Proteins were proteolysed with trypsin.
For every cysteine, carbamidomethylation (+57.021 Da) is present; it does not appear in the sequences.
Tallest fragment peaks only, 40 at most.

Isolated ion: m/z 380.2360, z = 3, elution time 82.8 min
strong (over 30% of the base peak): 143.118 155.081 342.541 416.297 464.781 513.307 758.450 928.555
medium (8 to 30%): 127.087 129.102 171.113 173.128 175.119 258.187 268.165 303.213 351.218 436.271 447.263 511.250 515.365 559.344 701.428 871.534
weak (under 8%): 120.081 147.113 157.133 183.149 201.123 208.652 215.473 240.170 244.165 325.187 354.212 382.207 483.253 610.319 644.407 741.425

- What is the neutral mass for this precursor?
  1137.686 Da, calculated as (m/z − 1.00728) × 3.

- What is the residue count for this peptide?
  11 residues.

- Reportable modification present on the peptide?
  Modifications to report: none.

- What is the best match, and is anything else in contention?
  IPGLGGEVLKR, secure, 99%

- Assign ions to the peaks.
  {"y7": 758.450, "y10³⁺": 342.541, "y9²⁺": 464.781, "y10²⁺": 513.307, "y3": 416.297, "GL-CO internal": 143.118, "PG internal": 155.081, "y9": 928.555, "y1": 175.119, "y8²⁺": 436.271, "y4": 515.365, "y2": 303.213, "PGLGGE internal": 511.250, "y6": 701.428, "y8": 871.534, "GL internal": 171.113, "y6²⁺": 351.218, "y4²⁺": 258.187, "b3": 268.165, "PG-CO internal": 127.087, "a2": 183.149, "y5": 644.407, "y7-NH3": 741.425, "a3": 240.170, "y3²⁺": 208.652, "PGLGG internal": 382.207, "PGLG internal": 325.187}